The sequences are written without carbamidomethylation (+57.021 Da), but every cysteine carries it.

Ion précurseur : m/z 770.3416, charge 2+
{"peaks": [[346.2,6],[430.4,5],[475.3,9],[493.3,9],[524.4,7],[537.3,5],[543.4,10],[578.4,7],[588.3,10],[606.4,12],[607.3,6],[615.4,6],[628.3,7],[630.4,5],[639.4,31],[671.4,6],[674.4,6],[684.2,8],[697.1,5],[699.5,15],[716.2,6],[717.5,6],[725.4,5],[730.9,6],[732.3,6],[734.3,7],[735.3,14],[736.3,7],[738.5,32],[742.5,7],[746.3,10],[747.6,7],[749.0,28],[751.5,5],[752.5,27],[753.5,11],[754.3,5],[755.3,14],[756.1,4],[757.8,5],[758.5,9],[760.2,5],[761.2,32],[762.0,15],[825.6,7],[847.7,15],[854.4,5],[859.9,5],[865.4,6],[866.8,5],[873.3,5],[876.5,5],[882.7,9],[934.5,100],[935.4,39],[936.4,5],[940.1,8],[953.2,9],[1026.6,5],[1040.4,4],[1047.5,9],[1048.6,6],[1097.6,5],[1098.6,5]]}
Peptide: FDTEIPYHCTEK
P(correct): 0.99
Modified residues: only the fixed ones; Error: -1.6 ppm; Share of listed intensity explained: 41%; Cleavages seen: 5 of 11; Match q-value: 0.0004; Neutral mass: 1538.669 Da; Order not fixed by the main ion series: F1-D2, T3-E4, P6-Y7, C9-K12
Marked peaks:
| m/z | ion |
|---|---|
| 346.2 | b3-H2O |
| 475.3 | b4-H2O |
| 493.3 | b4 |
| 537.3 | y4 |
| 578.4 | a5 |
| 588.3 | b5-H2O |
| 606.4 | b5 |
| 607.3 | b5 isotope |
| 639.4 | y10++ |
| 674.4 | y5 |
| 761.2 | prec-H2O++ |
| 934.5 | y7 |
| 935.4 | y7 isotope |
| 1047.5 | y8 |
| 1048.6 | y8 isotope |

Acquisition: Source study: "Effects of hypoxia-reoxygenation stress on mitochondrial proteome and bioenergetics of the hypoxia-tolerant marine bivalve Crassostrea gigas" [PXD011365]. Organism(s): Magallana gigas. Sample details: material: gill mitochondria; extract: phosphoprotein-enriched mitochondrial proteins. The digestion used trypsin. MS2 resolution: low (0.5 m/z tolerance).